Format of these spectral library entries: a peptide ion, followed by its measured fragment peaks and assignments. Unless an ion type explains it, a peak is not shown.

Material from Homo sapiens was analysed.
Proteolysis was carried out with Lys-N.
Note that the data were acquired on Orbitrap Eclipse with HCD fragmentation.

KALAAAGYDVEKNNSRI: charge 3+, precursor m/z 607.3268
754.378; 100 [y14²⁺]
603.320; 94 [y5]
860.455; 86 [y7]
731.415; 76 [y6]
718.857; 74 [y13²⁺]
811.418; 68 [y15²⁺ iso1]
683.340; 65 [y12²⁺]
810.917; 54 [y15²⁺]
1074.552; 48 [y9]
1294.629; 45 [y11]
846.436; 44 [y16²⁺]
256.165; 39 [internal ALA]
959.524; 37 [y8]
647.822; 34 [y11²⁺]
136.075; 32 [Y immonium]
185.128; 31 [internal AL]
1365.672; 26 [y12]
183.113; 25 [b2-NH3]
601.651; 24 [precursor-NH3³⁺]
489.278; 22 [y4]
200.139; 21 [b2]
480.266; 19 [y8²⁺]
157.134; 19 [internal AL-CO]
366.207; 18 [y6²⁺]
1237.603; 18 [y10]
313.224; 18 [b3]
583.360; 17 [b7]
327.202; 17 [internal ALAA]
295.213; 15 [b3-H2O]
619.315; 14 [y10²⁺]
537.779; 13 [y9²⁺]
182.129; 13 [b2-H2O]
745.866; 11 [y14-NH3²⁺]
844.425; 11 [b9-NH3]
843.432; 11 [b9-H2O]
526.334; 11 [b6]
336.118; 11 [internal GYD]
143.082; 10 [internal AA]
407.157; 10 [internal AGYD]
455.293; 10 [b5]
1436.705; 10 [y13]
430.734; 10 [y7²⁺]
Probability correct: 99%

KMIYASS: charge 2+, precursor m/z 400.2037
193.082; 100 [y2]
536.290; 79 [b4]
607.319; 76 [b5]
136.076; 63 [Y immonium]
175.072; 63 [y2-H2O]
373.227; 48 [b3]
355.215; 30 [b3-H2O]
245.130; 24 [internal MI]
246.109; 22 [y3-H2O]
207.111; 19 [internal YA-CO]
391.198; 18 [precursor-H2O²⁺]
235.107; 18 [internal YA]
217.136; 17 [internal MI-CO]
159.076; 15 [internal AS]
Probability correct: 90%

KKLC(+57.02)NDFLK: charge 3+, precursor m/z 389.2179
129.102; 100 [b2²⁺]
147.112; 81 [y1]
120.081; 78 [F immonium]
130.086; 69 [y1-NH3]
522.291; 34 [y4]
383.543; 31 [precursor-NH3³⁺]
371.682; 29 [b6-NH3²⁺]
407.264; 28 [y3]
260.197; 26 [y2]
742.360; 18 [b6-NH3]
889.430; 15 [b7-NH3]
636.334; 14 [y5]
240.172; 12 [b2-NH3]
263.104; 11 [internal DF]
759.386; 11 [b6]
133.043; 11 [C(cam) immonium]
235.110; 10 [internal DF-CO]
353.255; 8 [b3-NH3]
Probability correct: 99%

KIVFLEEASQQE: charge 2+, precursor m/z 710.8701
258.108; 100 [y2-H2O]
859.488; 60 [b7]
148.060; 53 [y1]
259.094; 52 [y2-NH3]
474.186; 52 [y4-NH3]
601.400; 52 [b5]
730.456; 49 [b6]
276.120; 49 [y2]
930.526; 46 [b8]
120.081; 46 [F immonium]
216.097; 40 [internal SQ]
488.327; 34 [b4]
341.254; 28 [b3]
Probability correct: 99%